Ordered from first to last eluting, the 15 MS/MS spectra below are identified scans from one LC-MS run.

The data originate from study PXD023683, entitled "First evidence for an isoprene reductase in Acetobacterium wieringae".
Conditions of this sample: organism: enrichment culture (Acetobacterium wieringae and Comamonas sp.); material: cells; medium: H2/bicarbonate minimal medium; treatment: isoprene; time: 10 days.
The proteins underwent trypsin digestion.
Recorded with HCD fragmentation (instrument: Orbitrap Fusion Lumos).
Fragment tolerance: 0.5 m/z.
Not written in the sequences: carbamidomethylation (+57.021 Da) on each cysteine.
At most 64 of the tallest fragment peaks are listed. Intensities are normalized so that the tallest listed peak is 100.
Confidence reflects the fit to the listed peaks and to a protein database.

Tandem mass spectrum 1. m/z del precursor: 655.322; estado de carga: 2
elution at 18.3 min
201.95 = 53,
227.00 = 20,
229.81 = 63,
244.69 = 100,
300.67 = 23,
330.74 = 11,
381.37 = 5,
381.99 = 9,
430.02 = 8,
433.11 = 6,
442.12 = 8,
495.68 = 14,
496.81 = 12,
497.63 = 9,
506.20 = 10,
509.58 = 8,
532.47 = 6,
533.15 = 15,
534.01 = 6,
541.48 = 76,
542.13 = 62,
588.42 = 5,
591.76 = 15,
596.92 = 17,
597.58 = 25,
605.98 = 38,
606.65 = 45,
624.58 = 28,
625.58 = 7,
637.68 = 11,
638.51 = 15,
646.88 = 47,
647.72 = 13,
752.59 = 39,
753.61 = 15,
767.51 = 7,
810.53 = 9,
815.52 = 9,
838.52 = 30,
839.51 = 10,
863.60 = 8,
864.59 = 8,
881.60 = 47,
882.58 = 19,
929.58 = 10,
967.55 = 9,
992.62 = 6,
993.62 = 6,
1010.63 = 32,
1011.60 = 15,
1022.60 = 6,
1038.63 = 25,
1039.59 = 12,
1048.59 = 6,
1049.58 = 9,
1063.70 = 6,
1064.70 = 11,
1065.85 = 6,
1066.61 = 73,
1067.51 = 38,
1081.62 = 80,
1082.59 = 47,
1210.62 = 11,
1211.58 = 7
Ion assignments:
381.37 → y3
624.58 → y5
752.59 → y6
881.60 → y7
1010.63 → y8
1081.62 → y9
541.48 → y9++
1210.62 → y10
605.98 → y10++
815.52 → b7
929.58 → b8
1066.61 → b9
863.60 → y7-H2O
864.59 → y7-NH3
992.62 → y8-H2O
1063.70 → y9-H2O
1064.70 → y9-NH3
532.47 → y9-H2O++
596.92 → y10-H2O++
1048.59 → b9-H2O
1049.58 → b9-NH3
1038.63 → a9
625.58 → y5 isotope
753.61 → y6 isotope
882.58 → y7 isotope
1011.60 → y8 isotope
1065.85 → y9-NH3 isotope
1067.51 → b9 isotope
1082.59 → y9 isotope
1211.58 → y10 isotope
Likeliest peptide: VEAEEKENHPK
Confidence: 0.99

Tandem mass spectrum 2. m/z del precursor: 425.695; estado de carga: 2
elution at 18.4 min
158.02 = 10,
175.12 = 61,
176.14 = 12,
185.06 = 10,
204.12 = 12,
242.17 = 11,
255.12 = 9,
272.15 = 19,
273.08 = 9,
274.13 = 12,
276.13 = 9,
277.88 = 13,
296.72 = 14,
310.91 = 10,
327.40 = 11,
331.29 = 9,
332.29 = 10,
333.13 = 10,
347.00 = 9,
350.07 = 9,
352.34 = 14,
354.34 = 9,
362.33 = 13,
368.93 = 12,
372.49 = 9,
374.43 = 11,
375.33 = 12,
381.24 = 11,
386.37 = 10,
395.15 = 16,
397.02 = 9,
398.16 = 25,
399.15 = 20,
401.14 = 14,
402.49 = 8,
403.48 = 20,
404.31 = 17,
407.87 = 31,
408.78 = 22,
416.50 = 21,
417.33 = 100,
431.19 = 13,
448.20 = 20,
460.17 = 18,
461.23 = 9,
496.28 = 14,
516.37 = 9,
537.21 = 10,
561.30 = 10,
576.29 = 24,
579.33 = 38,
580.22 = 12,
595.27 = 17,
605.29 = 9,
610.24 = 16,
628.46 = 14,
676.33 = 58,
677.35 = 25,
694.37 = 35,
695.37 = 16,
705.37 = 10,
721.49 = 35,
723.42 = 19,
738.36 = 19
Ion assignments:
175.12 → y1
448.20 → y4
579.33 → y5
694.37 → y6
272.15 → b2
460.17 → b4
561.30 → b5
676.33 → b6
431.19 → y4-NH3
255.12 → b2-NH3
580.22 → y5 isotope
677.35 → b6 isotope
695.37 → y6 isotope
Likeliest peptide: RDMGTDR
Confidence: 0.99

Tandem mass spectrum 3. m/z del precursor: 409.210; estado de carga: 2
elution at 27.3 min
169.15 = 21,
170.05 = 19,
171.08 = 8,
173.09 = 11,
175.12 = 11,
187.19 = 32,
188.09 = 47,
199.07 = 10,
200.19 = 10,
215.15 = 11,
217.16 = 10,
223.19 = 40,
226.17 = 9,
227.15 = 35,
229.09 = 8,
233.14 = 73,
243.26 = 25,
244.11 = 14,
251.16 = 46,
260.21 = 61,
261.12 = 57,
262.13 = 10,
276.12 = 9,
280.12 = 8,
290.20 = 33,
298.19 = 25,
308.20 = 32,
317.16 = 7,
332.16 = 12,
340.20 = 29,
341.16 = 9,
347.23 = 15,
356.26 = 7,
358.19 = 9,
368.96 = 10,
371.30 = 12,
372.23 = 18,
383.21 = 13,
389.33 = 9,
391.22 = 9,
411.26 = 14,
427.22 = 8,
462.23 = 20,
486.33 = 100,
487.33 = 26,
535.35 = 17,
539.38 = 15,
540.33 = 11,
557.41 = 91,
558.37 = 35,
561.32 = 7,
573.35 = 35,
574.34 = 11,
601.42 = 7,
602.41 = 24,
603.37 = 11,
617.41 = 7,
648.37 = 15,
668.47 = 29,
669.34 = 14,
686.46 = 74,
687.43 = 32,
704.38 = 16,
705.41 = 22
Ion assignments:
260.21 → y2
389.33 → y3
486.33 → y4
557.41 → y5
686.46 → y6
332.16 → b3
371.30 → y3-H2O
372.23 → y3-NH3
539.38 → y5-H2O
411.26 → b4-H2O
233.14 → a2
243.26 → y2-NH3 or b2-H2O
487.33 → y4 isotope
687.43 → y6 isotope
Likeliest peptide: MEAPELK
Confidence: 0.99

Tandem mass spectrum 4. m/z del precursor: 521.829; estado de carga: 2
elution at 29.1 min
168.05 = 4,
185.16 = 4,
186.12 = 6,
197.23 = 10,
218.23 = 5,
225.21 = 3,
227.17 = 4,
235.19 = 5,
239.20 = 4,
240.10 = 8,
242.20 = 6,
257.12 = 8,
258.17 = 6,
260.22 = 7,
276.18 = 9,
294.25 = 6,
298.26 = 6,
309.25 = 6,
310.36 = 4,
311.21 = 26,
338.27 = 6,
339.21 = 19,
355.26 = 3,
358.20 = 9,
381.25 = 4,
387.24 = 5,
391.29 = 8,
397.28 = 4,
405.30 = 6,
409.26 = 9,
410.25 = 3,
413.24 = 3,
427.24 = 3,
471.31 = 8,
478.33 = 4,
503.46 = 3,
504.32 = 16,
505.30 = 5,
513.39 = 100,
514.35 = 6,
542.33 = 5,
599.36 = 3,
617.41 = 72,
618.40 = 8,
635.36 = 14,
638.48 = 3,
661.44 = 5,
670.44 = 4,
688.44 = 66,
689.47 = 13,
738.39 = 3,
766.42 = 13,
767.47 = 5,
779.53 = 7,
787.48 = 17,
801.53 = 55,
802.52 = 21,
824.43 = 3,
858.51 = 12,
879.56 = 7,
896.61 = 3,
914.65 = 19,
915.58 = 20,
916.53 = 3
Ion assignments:
276.18 → y2
405.30 → y3
504.32 → y4
617.41 → y5
309.25 → y5++
688.44 → y6
801.53 → y7
914.65 → y8
242.20 → b2
355.26 → b3
638.48 → b6
387.24 → y3-H2O
599.36 → y5-H2O
670.44 → y6-H2O
225.21 → b2-NH3
338.27 → b3-NH3
409.26 → b4-NH3
879.56 → b8-NH3
410.25 → b4-NH3 isotope
505.30 → y4 isotope
618.40 → y5 isotope
689.47 → y6 isotope
802.52 → y7 isotope
Likeliest peptide: KILAIVEEK
Confidence: 0.99

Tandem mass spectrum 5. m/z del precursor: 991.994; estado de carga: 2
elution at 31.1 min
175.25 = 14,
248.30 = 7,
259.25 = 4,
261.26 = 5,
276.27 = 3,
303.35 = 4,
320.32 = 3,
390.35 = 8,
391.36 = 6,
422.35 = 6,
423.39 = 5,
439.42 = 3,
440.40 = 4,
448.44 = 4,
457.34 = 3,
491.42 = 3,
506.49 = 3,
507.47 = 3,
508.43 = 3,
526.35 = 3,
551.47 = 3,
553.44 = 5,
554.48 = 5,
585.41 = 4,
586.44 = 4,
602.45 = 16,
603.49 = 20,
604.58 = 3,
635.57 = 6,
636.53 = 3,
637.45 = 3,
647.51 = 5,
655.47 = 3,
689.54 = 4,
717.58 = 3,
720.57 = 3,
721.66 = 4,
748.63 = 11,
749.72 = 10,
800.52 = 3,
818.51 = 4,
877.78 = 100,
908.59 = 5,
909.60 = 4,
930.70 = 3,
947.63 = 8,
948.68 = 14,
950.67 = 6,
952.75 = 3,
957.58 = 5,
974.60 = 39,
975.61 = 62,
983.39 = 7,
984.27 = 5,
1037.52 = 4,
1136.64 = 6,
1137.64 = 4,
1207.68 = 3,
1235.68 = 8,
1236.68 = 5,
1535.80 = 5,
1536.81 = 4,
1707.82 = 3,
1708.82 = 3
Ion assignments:
248.30 → y2
448.44 → y4
748.63 → y7
320.32 → b2
908.59 → b7
1037.52 → b8
1136.64 → b9
1235.68 → b10
1535.80 → b13
303.35 → b2-NH3
909.60 → b7 isotope
1137.64 → b9 isotope
1236.68 → b10 isotope
1536.81 → b13 isotope
Likeliest peptide: YRPQTFDEVVGQDSITK
Confidence: 0.90

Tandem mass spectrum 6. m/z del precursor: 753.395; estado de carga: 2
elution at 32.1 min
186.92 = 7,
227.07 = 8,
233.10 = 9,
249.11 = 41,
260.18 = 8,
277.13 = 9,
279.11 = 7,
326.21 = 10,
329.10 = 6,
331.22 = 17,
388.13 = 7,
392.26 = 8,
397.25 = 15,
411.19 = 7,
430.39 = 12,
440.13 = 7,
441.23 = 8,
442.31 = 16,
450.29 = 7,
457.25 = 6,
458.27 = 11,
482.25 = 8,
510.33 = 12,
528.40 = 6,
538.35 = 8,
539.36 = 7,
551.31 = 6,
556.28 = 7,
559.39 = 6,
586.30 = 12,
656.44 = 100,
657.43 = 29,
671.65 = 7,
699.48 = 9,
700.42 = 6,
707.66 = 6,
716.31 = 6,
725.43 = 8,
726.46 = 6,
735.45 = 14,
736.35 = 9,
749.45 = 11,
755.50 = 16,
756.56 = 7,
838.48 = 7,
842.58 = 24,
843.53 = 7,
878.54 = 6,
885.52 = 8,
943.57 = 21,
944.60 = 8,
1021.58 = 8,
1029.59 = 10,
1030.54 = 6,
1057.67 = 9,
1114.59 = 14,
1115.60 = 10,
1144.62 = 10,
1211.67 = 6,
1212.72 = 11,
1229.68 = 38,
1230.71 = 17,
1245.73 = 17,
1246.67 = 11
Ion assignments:
260.18 → y2
331.22 → y3
430.39 → y4
559.39 → y5
656.44 → y6
755.50 → y7
842.58 → y8
943.57 → y9
1057.67 → y10
1114.59 → y11
1229.68 → y12
277.13 → b2
392.26 → b3
1246.67 → b12
1211.67 → y12-H2O
1212.72 → y12-NH3
249.11 → a2
657.43 → y6 isotope
756.56 → y7 isotope
843.53 → y8 isotope
944.60 → y9 isotope
1115.60 → y11 isotope
1230.71 → y12 isotope
Likeliest peptide: IYDGNTSVPEVALK
Confidence: 0.99

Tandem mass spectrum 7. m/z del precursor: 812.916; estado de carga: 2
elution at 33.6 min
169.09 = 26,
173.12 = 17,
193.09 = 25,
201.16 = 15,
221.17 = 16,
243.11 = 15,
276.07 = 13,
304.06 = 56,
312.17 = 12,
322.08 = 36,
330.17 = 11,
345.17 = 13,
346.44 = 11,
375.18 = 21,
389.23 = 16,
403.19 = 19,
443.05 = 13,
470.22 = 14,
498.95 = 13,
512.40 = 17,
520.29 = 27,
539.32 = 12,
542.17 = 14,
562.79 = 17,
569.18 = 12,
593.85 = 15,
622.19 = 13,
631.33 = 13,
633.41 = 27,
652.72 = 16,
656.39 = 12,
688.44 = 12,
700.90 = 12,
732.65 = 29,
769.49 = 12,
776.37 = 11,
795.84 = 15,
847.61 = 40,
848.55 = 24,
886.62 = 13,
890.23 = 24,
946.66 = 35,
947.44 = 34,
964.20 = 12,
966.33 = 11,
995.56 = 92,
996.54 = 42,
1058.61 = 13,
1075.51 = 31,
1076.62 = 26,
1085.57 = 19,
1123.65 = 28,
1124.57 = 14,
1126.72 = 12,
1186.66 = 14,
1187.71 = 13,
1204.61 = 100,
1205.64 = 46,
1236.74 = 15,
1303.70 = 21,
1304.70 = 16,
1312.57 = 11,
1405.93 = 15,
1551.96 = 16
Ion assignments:
389.23 → y3
520.29 → y4
633.41 → y5
732.65 → y6
847.61 → y7
946.66 → y8
1075.51 → y9
1204.61 → y10
1303.70 → y11
221.17 → b2
322.08 → b3
1236.74 → b11
1058.61 → y9-NH3
1186.66 → y10-H2O
304.06 → b3-H2O
403.19 → b4-H2O
193.09 → a2
848.55 → y7 isotope
1076.62 → y9 isotope
1187.71 → y10-H2O isotope
1205.64 → y10 isotope
1304.70 → y11 isotope
Likeliest peptide: GYTVEEVDVLMNKK
Confidence: 0.99

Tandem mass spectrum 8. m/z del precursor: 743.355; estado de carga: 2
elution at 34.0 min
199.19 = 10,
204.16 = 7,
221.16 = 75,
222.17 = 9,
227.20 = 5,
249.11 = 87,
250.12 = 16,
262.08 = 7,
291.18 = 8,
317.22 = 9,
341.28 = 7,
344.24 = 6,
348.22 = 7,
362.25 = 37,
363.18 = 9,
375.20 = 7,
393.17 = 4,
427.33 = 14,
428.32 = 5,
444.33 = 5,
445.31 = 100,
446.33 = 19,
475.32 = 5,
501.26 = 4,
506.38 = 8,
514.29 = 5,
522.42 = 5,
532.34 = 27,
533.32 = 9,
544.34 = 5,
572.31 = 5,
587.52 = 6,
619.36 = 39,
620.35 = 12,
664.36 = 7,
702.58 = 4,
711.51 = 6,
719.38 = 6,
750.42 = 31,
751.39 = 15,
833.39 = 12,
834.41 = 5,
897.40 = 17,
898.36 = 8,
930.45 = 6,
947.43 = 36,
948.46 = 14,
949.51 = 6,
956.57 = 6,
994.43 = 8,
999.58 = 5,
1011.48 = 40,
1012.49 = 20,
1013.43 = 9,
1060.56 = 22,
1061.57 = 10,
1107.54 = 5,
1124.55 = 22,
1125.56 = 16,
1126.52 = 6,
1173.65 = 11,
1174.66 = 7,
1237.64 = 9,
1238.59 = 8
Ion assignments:
204.16 → y2
291.18 → y3
348.22 → y4
445.31 → y5
532.34 → y6
619.36 → y7
750.42 → y8
897.40 → y9
1011.48 → y10
506.38 → y10++
1124.55 → y11
1237.64 → y12
249.11 → b2
362.25 → b3
475.32 → b4
427.33 → y5-H2O
514.29 → y6-H2O
994.43 → y10-NH3
1107.54 → y11-NH3
344.24 → b3-H2O
572.31 → b5-NH3
719.38 → b6-NH3
221.16 → a2
363.18 → b3 isotope
446.33 → y5 isotope
533.32 → y6 isotope
620.35 → y7 isotope
751.39 → y8 isotope
898.36 → y9 isotope
1012.49 → y10 isotope
1125.56 → y11 isotope
1238.59 → y12 isotope
Likeliest peptide: TFLLNM(ox)MSSPGSGK
Confidence: 0.95

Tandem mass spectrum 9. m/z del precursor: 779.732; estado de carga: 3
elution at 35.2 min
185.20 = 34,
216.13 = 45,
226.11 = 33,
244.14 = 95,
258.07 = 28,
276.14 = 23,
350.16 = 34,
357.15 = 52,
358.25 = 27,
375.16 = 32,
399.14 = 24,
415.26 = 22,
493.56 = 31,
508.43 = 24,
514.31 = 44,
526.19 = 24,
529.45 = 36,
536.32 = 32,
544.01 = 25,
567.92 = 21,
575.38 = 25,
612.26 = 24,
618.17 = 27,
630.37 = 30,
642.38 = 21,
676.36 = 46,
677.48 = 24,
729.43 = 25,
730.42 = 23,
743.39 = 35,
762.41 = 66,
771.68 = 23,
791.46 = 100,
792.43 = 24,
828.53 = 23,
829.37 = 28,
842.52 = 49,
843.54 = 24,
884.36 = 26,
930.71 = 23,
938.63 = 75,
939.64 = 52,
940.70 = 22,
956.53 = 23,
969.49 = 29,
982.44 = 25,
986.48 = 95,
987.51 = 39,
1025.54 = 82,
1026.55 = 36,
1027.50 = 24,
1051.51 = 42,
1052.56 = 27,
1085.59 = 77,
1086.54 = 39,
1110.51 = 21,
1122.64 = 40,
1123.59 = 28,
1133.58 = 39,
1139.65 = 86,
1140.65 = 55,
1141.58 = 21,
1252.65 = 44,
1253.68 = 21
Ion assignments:
276.14 → y2
375.16 → y3
575.38 → y5
791.46 → y7
938.63 → y8
1025.54 → y9
1139.65 → y10
1252.65 → y11
244.14 → b2
357.15 → b3
986.48 → b9
1085.59 → b10
226.11 → b2-H2O
969.49 → b9-NH3
216.13 → a2
676.36 → y6 or y12++
792.43 → y7 isotope
939.64 → y8 isotope
987.51 → b9 isotope
1026.55 → y9 isotope
1086.54 → b10 isotope
1140.65 → y10 isotope
1253.68 → y11 isotope
Likeliest peptide: NEISKPSTEVLNSFDTSLVEK
Confidence: 0.99

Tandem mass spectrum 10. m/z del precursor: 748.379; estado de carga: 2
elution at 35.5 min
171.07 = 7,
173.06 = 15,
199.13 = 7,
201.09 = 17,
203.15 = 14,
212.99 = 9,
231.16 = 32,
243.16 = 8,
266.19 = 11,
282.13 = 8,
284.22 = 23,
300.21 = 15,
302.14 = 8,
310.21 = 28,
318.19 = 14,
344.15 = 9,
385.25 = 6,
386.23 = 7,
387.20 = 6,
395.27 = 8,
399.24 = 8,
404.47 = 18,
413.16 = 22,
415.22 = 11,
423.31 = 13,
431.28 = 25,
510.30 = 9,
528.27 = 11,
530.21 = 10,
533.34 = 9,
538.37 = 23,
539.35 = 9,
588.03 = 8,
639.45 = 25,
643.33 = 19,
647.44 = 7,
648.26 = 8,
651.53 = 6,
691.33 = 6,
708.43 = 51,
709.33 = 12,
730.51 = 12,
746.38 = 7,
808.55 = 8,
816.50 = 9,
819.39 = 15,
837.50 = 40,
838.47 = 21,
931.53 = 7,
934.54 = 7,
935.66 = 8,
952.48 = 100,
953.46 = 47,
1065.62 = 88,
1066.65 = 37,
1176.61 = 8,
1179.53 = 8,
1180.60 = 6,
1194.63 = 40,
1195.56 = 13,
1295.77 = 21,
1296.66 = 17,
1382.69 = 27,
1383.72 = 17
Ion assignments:
310.21 → y2
423.31 → y3
538.37 → y4
651.53 → y5
708.43 → y6
837.50 → y7
952.48 → y8
1065.62 → y9
533.34 → y9++
1194.63 → y10
1295.77 → y11
648.26 → y11++
1382.69 → y12
201.09 → b2
302.14 → b3
431.28 → b4
691.33 → y6-NH3
819.39 → y7-H2O
934.54 → y8-H2O
1176.61 → y10-H2O
639.45 → y11-H2O++
284.22 → b3-H2O
413.16 → b4-H2O
173.06 → a2
539.35 → y4 isotope
709.33 → y6 isotope
838.47 → y7 isotope
953.46 → y8 isotope
1066.65 → y9 isotope
1195.56 → y10 isotope
1296.66 → y11 isotope
1383.72 → y12 isotope
Likeliest peptide: LSTELDEGLDLYK
Confidence: 0.99

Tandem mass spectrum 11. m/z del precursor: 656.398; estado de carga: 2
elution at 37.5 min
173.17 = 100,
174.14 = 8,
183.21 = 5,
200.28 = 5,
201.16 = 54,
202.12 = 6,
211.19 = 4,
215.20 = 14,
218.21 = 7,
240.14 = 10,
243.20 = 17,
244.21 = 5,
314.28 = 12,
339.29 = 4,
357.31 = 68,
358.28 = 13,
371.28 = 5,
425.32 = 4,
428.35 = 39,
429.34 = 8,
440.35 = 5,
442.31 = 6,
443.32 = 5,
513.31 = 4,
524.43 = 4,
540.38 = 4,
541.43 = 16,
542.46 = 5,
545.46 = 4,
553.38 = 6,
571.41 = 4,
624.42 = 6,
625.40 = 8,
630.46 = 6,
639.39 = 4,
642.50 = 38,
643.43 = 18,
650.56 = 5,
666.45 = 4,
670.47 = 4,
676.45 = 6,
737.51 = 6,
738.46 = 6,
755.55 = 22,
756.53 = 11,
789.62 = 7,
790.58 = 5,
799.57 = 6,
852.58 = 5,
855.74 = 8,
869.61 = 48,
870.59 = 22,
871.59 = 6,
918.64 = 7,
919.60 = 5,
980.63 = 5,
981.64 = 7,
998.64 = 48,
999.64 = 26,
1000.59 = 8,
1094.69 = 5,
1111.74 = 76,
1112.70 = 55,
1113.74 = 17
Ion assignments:
357.31 → y3
428.35 → y4
541.43 → y5
642.50 → y6
755.55 → y7
869.61 → y8
998.64 → y9
1111.74 → y10
201.16 → b2
314.28 → b3
443.32 → b4
670.47 → b6
243.20 → y2-NH3
339.29 → y3-H2O
524.43 → y5-NH3
624.42 → y6-H2O
625.40 → y6-NH3
737.51 → y7-H2O
738.46 → y7-NH3
852.58 → y8-NH3
980.63 → y9-H2O
981.64 → y9-NH3
1094.69 → y10-NH3
183.21 → b2-H2O
425.32 → b4-H2O
540.38 → b5-NH3
173.17 → a2
358.28 → y3 isotope
429.34 → y4 isotope
542.46 → y5 isotope
643.43 → y6 isotope
756.53 → y7 isotope
870.59 → y8 isotope
999.64 → y9 isotope
1112.70 → y10 isotope
Likeliest peptide: TVLENLTLAPIK
Confidence: 0.99

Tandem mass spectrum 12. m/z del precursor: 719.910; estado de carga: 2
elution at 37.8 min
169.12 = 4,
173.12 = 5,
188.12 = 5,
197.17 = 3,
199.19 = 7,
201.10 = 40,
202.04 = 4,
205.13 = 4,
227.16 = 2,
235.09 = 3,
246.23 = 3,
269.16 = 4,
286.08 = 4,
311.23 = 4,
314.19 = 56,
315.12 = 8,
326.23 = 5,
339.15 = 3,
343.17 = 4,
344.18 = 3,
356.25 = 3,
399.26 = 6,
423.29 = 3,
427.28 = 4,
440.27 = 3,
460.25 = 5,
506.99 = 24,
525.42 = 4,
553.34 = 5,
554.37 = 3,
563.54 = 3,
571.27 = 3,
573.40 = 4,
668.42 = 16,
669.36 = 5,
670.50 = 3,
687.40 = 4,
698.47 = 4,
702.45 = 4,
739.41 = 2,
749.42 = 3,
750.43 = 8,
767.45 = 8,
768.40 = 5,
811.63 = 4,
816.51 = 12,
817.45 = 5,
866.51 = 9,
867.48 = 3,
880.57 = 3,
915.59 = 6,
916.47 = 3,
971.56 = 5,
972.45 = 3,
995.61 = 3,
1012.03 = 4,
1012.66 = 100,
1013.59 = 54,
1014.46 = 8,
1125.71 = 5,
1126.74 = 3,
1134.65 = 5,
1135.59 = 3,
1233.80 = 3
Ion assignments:
246.23 → y2
460.25 → y4
573.40 → y5
687.40 → y6
816.51 → y7
915.59 → y8
1012.66 → y9
506.99 → y9++
1125.71 → y10
201.10 → b2
314.19 → b3
427.28 → b4
866.51 → b8
995.61 → y9-NH3
173.12 → a2
399.26 → a4
817.45 → y7 isotope
867.48 → b8 isotope
916.47 → y8 isotope
1013.59 → y9 isotope
1126.74 → y10 isotope
Likeliest peptide: AELIPVENLDVVK
Confidence: 0.99

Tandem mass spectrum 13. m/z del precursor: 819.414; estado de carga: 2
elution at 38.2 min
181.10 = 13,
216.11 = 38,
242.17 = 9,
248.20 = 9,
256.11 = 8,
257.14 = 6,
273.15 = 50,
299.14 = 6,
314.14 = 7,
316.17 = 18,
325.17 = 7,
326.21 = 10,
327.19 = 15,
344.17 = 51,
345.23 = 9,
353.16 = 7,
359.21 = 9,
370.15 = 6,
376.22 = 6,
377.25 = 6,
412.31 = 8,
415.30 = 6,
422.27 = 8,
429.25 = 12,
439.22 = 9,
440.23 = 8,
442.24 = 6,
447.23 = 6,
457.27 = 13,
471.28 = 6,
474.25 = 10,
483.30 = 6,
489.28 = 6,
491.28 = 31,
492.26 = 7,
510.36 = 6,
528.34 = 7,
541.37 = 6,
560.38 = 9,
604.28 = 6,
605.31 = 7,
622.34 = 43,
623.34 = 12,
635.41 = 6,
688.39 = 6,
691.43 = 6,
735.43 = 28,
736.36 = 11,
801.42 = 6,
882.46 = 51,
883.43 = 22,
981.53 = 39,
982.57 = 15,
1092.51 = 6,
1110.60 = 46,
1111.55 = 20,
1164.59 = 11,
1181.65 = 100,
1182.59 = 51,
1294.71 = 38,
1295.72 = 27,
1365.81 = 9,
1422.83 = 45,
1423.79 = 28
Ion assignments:
248.20 → y2
377.25 → y3
491.28 → y4
622.34 → y5
735.43 → y6
882.46 → y7
981.53 → y8
1110.60 → y9
1181.65 → y10
1294.71 → y11
1365.81 → y12
1422.83 → y13
216.11 → b2
273.15 → b3
344.17 → b4
457.27 → b5
528.34 → b6
359.21 → y3-H2O
474.25 → y4-NH3
604.28 → y5-H2O
605.31 → y5-NH3
1092.51 → y9-H2O
1164.59 → y10-NH3
256.11 → b3-NH3
326.21 → b4-H2O
327.19 → b4-NH3
439.22 → b5-H2O
510.36 → b6-H2O
316.17 → a4
429.25 → a5
492.26 → y4 isotope
623.34 → y5 isotope
736.36 → y6 isotope
883.43 → y7 isotope
982.57 → y8 isotope
1111.55 → y9 isotope
1182.59 → y10 isotope
1295.72 → y11 isotope
1423.79 → y13 isotope
Likeliest peptide: SQGAIAEVFLMNETK
Confidence: 0.99

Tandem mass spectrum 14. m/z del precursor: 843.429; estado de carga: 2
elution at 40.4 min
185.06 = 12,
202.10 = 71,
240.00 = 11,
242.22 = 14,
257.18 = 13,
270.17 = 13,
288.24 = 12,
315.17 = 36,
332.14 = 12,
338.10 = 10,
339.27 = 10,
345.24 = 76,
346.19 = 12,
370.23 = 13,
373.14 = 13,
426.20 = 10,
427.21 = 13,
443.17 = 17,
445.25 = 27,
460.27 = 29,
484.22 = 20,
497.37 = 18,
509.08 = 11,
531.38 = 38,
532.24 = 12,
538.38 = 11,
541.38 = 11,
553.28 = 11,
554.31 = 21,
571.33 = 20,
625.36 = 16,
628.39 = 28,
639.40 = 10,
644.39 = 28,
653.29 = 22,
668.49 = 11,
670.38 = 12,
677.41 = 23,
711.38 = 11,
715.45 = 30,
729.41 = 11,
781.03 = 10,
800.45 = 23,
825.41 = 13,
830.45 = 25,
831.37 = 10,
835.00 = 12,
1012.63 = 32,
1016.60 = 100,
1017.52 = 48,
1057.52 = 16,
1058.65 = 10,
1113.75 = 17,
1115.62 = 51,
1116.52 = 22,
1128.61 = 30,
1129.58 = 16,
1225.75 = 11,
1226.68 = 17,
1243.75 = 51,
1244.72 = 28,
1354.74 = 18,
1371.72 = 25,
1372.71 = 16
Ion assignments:
345.24 → y3
460.27 → y4
531.38 → y5
644.39 → y6
715.45 → y7
830.45 → y8
1016.60 → y9
509.08 → y9++
1115.62 → y10
1243.75 → y11
1371.72 → y12
202.10 → b2
315.17 → b3
443.17 → b4
571.33 → b5
670.38 → b6
1226.68 → b11
1354.74 → y12-NH3
185.06 → b2-NH3
426.20 → b4-NH3
553.28 → b5-H2O
554.31 → b5-NH3
653.29 → b6-NH3
532.24 → y5 isotope
831.37 → y8 isotope
1017.52 → y9 isotope
1116.52 → y10 isotope
1244.72 → y11 isotope
1372.71 → y12 isotope
Likeliest peptide: SNIQQVWDAIADPTK
Confidence: 0.99

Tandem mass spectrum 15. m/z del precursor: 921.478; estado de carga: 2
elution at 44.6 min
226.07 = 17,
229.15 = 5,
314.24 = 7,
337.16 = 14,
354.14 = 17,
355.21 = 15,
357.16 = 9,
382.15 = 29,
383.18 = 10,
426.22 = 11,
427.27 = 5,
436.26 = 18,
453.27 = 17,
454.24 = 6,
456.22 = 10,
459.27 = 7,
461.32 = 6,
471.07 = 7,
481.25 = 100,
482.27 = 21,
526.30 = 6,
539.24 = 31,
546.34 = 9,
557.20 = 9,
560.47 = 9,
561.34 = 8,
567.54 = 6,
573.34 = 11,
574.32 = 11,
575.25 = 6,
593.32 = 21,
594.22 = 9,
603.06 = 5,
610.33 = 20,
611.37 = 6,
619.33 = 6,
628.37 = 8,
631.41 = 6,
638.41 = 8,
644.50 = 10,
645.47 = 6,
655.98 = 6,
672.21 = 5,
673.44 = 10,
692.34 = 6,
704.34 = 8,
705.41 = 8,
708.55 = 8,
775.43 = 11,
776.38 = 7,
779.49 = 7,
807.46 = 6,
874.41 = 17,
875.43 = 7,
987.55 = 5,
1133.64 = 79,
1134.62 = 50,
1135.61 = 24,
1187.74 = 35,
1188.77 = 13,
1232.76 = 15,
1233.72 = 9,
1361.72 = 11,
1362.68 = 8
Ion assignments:
561.34 → y5
708.55 → y6
779.49 → y7
1133.64 → y10
567.54 → y10++
1232.76 → y11
1361.72 → y12
382.15 → b4
481.25 → b5
610.33 → b6
807.46 → y15-H2O++
593.32 → b6-NH3
692.34 → b7-NH3
354.14 → a4
453.27 → a5
383.18 → b4 isotope
482.27 → b5 isotope
594.22 → b6-NH3 isotope
611.37 → b6 isotope
1233.72 → y11 isotope
1362.68 → y12 isotope
Likeliest peptide: (pyro)-QVGNVEVPQEAFMAVLK
Confidence: 0.90